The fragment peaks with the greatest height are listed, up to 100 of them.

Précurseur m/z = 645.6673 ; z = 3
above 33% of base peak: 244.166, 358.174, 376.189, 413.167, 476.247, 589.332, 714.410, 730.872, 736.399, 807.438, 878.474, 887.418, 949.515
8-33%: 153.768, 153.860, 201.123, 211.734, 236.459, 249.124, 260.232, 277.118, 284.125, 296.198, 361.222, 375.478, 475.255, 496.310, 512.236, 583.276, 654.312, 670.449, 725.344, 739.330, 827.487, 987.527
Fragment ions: 361.222 (y(3)), 476.247 (y(4)), 589.332 (y(5)), 736.399 (y(6)), 807.438 (y(7)), 878.474 (y(8)), 949.515 (y(9)), 730.872 (y(14)²⁺), 277.118 (b(2)), 376.189 (b(3)), 475.255 (b(4)), 887.418 (b(8)), 358.174 (b(3)-H2O), 249.124 (a(2)), 284.125 (int(PGE)), 296.198 (int(VVP)), 413.167 (int(PGEE)), 512.236 (int(PGEEV)), 583.276 (int(PGEEVA))
Leading candidate: EFVVPGEEVAAAFLDVSR (confidence 99%)
PTMs: none
Calculated mass: 1933.9785 Da
Error: +0.8 ppm
Matched intensity: 70%
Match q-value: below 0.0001
Species: Ferrimicrobium acidiphilum
Measured neutral mass: 1933.980 Da
Order not shown by the fragments: E1-F2, P5-E8, V16-R18

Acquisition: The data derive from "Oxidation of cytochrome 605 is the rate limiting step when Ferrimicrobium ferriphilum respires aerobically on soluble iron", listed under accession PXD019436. Derived from Ferrimicrobium acidiphilum DSM 19497. The protein sample was treated with trypsin for digestion. Mass spectrometer Orbitrap Fusion, fragmentation HCD.